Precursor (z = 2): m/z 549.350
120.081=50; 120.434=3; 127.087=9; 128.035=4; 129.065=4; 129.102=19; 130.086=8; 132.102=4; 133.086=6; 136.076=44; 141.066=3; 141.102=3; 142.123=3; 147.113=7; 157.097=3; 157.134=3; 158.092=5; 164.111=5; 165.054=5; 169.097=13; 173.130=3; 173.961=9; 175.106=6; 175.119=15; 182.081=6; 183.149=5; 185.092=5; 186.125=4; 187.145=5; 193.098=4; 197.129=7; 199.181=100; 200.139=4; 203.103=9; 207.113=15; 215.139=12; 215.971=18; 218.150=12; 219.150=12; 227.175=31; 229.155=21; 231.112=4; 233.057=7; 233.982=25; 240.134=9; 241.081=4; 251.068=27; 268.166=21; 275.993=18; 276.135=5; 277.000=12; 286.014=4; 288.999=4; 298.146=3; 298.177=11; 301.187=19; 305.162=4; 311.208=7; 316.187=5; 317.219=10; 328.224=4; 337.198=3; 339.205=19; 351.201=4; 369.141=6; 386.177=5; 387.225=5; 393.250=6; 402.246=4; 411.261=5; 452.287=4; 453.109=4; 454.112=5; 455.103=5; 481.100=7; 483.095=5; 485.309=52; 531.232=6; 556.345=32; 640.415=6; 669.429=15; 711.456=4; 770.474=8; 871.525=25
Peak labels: 147.113 is y1 +K | 218.150 is y2 +A | 317.219 is y3 +V | 485.309 is y5 +PA | 556.345 is y6 +A | 669.429 is y7 +I | 770.474 is y8 +T | 871.525 is y9 +T | 227.175 is b2 +LI | 328.224 is b3 +T | 129.102 is y1-H2O | 130.086 is y1-NH3 | 200.139 is y2-H2O | 411.261 is b4-H2O | 199.181 is a2 | 240.134 is internal-APA | 268.166 is internal-PAV | 298.177 is internal-ITT-H2O | 316.187 is internal-ITT | 339.205 is internal-APAV | 387.225 is internal-TTIA
Sequences that fit:
- LITTIAPAVAK	confident, 99%
Modified residues: none
Elemental formula: C51H92N12O14
Calculated monoisotopic mass: 1096.6856 Da
Share of listed intensity explained: 42%
Bond coverage: 8 of 10
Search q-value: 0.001
Observed mass: 1096.685 Da

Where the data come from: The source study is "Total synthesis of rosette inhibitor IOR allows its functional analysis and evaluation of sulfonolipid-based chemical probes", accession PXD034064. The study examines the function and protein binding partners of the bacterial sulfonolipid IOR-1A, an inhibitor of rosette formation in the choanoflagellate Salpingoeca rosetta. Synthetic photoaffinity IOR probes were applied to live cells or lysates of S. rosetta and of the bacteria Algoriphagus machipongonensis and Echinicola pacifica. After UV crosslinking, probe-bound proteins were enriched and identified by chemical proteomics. Proteins were proteolysed with trypsin.